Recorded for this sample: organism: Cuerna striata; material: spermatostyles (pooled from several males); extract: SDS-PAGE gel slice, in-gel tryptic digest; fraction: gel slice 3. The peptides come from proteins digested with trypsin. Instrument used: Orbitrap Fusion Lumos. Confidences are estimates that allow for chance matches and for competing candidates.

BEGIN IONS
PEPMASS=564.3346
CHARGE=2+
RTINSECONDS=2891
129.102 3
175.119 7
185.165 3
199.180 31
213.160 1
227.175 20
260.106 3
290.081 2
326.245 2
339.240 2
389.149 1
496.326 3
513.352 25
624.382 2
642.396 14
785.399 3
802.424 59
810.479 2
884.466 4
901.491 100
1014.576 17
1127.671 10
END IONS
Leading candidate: IIVC[Carbamidomethyl]EPLKR [99%]
Formula: C50H90N14O13S; Calculated monoisotopic mass: 1126.6533 Da; Precursor mass error: +1.2 ppm; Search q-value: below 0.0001
Fragment matches:
mz,ion
175.119,y1
513.352,y4
642.396,y5
802.424,y6
901.491,y7
1014.576,y8
227.175,b2
326.245,b3
496.326,y4-NH3
624.382,y5-H2O
785.399,y6-NH3
884.466,y7-NH3
199.180,a2
185.165,internal-IV-CO
213.160,internal-IV
260.106,internal-VC[Carbamidomethyl]
290.081,internal-C[Carbamidomethyl]E
339.240,internal-PLK
389.149,internal-VC[Carbamidomethyl]E